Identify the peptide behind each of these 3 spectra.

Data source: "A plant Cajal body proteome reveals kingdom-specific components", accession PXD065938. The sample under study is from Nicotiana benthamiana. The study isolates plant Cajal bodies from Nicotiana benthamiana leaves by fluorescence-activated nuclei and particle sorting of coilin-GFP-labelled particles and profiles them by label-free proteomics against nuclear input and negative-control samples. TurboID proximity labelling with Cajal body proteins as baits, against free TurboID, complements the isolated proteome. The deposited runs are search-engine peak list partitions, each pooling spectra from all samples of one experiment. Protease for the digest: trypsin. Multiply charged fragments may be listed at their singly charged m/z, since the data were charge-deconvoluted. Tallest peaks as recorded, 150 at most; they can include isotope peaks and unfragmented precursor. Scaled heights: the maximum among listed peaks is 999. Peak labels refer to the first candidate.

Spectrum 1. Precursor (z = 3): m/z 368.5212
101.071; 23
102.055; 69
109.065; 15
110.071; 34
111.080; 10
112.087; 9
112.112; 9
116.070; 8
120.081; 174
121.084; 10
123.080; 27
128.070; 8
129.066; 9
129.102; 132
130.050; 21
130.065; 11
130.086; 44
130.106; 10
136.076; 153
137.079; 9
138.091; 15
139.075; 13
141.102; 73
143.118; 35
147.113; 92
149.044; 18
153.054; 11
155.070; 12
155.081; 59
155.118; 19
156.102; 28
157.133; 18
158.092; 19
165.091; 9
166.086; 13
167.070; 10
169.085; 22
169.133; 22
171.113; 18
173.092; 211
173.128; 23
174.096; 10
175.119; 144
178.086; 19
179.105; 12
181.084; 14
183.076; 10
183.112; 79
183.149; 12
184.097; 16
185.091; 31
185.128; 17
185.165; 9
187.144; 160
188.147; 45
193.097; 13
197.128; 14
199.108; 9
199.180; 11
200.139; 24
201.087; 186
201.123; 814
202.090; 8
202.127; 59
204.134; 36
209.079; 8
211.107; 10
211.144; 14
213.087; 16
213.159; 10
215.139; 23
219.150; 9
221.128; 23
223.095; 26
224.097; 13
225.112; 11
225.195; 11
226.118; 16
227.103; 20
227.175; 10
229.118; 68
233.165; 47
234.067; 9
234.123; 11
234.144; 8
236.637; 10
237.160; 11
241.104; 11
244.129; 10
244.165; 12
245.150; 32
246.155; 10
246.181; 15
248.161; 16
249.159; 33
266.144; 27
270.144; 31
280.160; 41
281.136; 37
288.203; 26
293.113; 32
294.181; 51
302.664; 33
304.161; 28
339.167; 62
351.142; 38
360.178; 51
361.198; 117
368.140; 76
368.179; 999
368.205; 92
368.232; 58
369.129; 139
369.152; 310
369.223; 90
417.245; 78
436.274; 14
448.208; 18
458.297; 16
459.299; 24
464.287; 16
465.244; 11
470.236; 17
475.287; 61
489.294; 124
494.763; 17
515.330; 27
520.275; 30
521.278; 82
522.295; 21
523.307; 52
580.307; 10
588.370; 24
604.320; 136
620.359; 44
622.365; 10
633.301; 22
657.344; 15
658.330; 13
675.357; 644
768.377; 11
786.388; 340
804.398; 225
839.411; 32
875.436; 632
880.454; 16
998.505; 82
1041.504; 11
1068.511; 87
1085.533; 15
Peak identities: 175.12 [y(1)] | 361.20 [y(2)] | 489.29 [y(3)] | 245.15 [y(3)++] | 604.32 [y(4)] | 302.66 [y(4)++] | 675.36 [y(5)] | 804.40 [y(6)] | 875.44 [y(7)] | 494.76 [y(8)++] | 229.12 [b(2)] | 158.09 [y(1)-NH3] | 236.64 [y(3)-NH3++] | 657.34 [y(5)-H2O] | 658.33 [y(5)-NH3] | 786.39 [y(6)-H2O] | 211.11 [b(2)-H2O] | 201.12 [a(2)] | 157.13 [LA-CO internal] | 173.09 [AE-CO internal] | 183.08 [AE-H2O internal] | 185.13 [LA internal] | 201.09 [AE internal] | 244.13 [DK internal] | 102.06 [immonium E] | 112.09 [immonium R-NH3] | 174.10 [AE-CO internal iso1] | 202.09 [AE internal iso1] | 202.13 [a(2) iso1]
Potential peptides:
1) DLAEADKWR (confidence 99%)
Cleavages seen: 8 of 8
Observed mass: 1102.542 Da

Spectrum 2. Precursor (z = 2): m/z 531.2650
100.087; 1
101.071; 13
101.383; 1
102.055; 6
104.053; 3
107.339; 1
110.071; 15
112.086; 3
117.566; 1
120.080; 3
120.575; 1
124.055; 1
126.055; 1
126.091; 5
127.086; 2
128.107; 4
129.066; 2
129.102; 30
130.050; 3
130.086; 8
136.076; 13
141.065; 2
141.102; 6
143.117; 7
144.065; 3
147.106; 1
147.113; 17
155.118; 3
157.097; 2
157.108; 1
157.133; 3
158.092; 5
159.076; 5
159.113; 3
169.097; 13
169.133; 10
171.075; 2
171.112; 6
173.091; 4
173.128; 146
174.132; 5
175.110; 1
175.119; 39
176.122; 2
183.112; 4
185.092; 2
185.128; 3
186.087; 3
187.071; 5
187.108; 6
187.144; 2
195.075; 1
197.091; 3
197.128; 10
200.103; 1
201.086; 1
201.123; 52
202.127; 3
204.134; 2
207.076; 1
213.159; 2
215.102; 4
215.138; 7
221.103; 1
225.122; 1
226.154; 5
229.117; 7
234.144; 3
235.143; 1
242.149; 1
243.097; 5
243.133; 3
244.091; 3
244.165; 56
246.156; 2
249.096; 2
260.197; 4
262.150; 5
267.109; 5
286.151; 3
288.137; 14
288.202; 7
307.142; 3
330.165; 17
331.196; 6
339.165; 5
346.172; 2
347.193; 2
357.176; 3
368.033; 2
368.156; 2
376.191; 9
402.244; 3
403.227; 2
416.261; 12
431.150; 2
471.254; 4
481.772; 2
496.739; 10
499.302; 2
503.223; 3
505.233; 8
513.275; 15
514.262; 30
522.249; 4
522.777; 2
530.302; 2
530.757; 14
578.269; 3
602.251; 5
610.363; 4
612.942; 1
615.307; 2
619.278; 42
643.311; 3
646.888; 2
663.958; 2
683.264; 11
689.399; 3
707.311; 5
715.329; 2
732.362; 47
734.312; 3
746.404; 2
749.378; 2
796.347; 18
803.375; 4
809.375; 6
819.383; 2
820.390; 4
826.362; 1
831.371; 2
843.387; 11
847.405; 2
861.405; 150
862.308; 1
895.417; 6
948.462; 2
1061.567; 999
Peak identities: 175.12 [y(1)] | 262.15 [y(2)] | 376.19 [y(3)] | 505.23 [y(4)] | 619.28 [y(5)] | 732.36 [y(6)] | 861.41 [y(7)] | 201.12 [b(2)] | 330.17 [b(3)] | 157.11 [y(1)-H2O] | 158.09 [y(1)-NH3] | 602.25 [y(5)-NH3] | 715.33 [y(6)-NH3] | 843.39 [y(7)-H2O] | 183.11 [b(2)-H2O] | 173.13 [a(2)] | 339.17 [EIN-H2O internal] | 357.18 [EIN internal] | 102.06 [immonium E] | 112.09 [immonium R-NH3] | 174.13 [a(2) iso1] | 176.12 [y(1) iso1] | 202.13 [b(2) iso1]
Potential peptides:
1) TVEINENSR (confidence 99%)
Cleavages seen: 7 of 8
Observed mass: 1060.515 Da

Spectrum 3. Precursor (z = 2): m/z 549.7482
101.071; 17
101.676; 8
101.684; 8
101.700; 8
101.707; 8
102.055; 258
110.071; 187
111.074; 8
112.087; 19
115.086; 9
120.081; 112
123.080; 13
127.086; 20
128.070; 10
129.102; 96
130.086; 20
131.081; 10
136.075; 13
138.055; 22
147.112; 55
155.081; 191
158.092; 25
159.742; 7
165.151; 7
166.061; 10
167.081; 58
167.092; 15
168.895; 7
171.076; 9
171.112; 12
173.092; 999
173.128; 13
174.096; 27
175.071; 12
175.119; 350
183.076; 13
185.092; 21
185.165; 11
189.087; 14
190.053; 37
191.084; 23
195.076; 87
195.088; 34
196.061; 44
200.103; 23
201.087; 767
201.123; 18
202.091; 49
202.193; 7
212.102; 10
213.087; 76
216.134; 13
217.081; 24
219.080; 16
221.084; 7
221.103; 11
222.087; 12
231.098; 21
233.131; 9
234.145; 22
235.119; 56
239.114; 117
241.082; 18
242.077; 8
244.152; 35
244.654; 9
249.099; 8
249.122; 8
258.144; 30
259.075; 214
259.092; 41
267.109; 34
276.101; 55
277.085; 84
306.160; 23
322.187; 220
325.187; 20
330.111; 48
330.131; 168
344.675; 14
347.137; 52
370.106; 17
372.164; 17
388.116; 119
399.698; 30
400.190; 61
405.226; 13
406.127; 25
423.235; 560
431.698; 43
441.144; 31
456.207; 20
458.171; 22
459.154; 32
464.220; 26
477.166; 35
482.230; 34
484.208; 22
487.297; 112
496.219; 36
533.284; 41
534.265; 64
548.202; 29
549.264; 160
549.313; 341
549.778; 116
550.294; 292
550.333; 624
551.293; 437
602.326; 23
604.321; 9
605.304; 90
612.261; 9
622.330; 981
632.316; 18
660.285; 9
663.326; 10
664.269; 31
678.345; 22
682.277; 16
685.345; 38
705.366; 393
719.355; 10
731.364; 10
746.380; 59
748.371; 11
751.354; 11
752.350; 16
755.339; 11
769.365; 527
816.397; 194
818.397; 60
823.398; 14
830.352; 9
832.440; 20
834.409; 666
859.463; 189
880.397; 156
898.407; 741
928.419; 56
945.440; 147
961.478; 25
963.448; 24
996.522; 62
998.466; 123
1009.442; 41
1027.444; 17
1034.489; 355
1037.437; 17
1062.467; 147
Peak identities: 175.12 [y(1)] | 322.19 [y(2)] | 423.24 [y(3)] | 622.33 [y(5)] | 769.37 [y(6)] | 898.41 [y(7)] | 1027.44 [y(8)] | 201.09 [b(2)] | 330.13 [b(3)] | 477.17 [b(4)] | 158.09 [y(1)-NH3] | 405.23 [y(3)-H2O] | 533.28 [y(4)-H2O] | 534.27 [y(4)-NH3] | 604.32 [y(5)-H2O] | 605.30 [y(5)-NH3] | 705.37 [y(6)-CH4SO] | 751.35 [y(6)-H2O] | 834.41 [y(7)-CH4SO] | 880.40 [y(7)-H2O] | 963.45 [y(8)-CH4SO] | 1009.44 [y(8)-H2O] | 183.08 [b(2)-H2O] | 459.15 [b(4)-H2O] | 612.26 [b(6)-CH4SO] | 173.09 [a(2)] | 191.08 [M(ox)A-CO internal] | 200.10 [AQ internal] | 219.08 [M(ox)A internal] | 231.10 [EE-CO internal] | 241.08 [EE-H2O internal] | 249.12 [TF internal] | 259.08 [EM(ox)-H2O internal] | 259.09 [EE internal] | 277.09 [EM(ox) internal] | 347.14 [M(ox)AQ internal] | 388.12 [EEM(ox)-H2O internal] | 406.13 [EEM(ox) internal] | 101.07 [immonium Q] | 102.06 [immonium E] | 112.09 [immonium R-NH3] | 120.08 [immonium F] | 174.10 [a(2) iso1] | 202.09 [b(2) iso1]
Potential peptides:
1) AEEM(ox)AQTFR (confidence 99%)
Cleavages seen: 7 of 8
Observed mass: 1097.482 Da